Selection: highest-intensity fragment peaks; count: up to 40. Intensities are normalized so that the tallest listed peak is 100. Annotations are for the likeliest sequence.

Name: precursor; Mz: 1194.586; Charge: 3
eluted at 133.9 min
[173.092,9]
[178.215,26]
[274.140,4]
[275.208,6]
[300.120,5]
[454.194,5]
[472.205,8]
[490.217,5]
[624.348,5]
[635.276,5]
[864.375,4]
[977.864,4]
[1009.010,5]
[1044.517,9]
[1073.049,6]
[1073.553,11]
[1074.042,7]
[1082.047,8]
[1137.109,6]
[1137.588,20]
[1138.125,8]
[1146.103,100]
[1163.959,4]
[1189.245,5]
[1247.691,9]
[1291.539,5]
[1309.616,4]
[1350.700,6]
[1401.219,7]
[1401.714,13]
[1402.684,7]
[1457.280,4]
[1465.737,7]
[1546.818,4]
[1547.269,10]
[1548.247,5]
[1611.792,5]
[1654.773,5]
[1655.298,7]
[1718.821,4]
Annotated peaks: 275.208 y2 +KK; 1247.691 y10; 624.348 y10²⁺; 1146.103 y20²⁺; 1350.700 y23²⁺ +FFD; 1401.219 y24²⁺ +T; 1654.773 y28²⁺; 173.092 b2 +TA; 274.140 b3 +T; 490.217 b5 +SE; 1291.539 b11; 1137.109 y20-H2O²⁺; 1137.588 y20-NH3²⁺; 472.205 b5-H2O; 635.276 b6-H2O; 864.375 b8-H2O; 1401.714 y24²⁺+i
Interpretation: TATSEYQTFFDPRTFGLGEADC[Carbamidomethyl]GLRPLFEKK [90%]
Modifications: carbamidomethylation on C22
Formula: C161H241N41O50S
Monoisotopic mass: 3580.7297 Da
Observed mass: 3580.736 Da

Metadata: The biological material was derived from Macaca mulatta. High Select depletion of abundant plasma proteins, detergent-cocktail extraction, precipitation and on-pellet trypsin digestion (SEPOD); nano-LC on 65 cm CSH C18 column, 180 min gradient, Orbitrap Fusion Lumos DDA, 240k MS1, HCD MS2 in Orbitrap. Experimental condition: material: depleted plasma; health: cortical injury of primary motor cortex; time: 14 days after injury (before second infusion). Proteolysis was carried out with trypsin. The spectra come from Orbitrap Fusion Lumos, and fragmentation was by HCD.